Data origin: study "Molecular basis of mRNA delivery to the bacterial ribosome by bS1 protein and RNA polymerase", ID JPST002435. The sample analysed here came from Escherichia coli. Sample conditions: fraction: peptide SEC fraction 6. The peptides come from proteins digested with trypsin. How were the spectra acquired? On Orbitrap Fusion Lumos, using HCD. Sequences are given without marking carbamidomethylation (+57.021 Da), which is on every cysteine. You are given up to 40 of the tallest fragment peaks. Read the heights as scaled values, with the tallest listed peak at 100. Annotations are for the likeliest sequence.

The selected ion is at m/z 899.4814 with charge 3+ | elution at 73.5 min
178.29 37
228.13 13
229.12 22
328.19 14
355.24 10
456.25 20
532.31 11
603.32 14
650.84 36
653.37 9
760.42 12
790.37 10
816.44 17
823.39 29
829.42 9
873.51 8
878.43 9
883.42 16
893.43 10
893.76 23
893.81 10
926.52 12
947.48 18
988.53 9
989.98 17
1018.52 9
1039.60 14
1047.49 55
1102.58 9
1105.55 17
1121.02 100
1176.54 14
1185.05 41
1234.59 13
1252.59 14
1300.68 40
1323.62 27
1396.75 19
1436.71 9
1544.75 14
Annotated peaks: {"b3": 355.24, "y4": 532.31, "y11^2+": 650.84, "y6": 760.42, "y14^2+": 829.42, "y7": 873.51, "prec-NH3^3+": 893.81, "b9": 926.52, "y8": 988.53, "b10": 1039.60, "y9": 1102.58, "y11": 1300.68, "b13": 1396.75, "y13": 1544.75}
Suggested sequence: LLQVGGNMLLLDEPTNDLDIE[+14.0157]TLR
Probability correct: 35%
Neutral mass: 2695.422 Da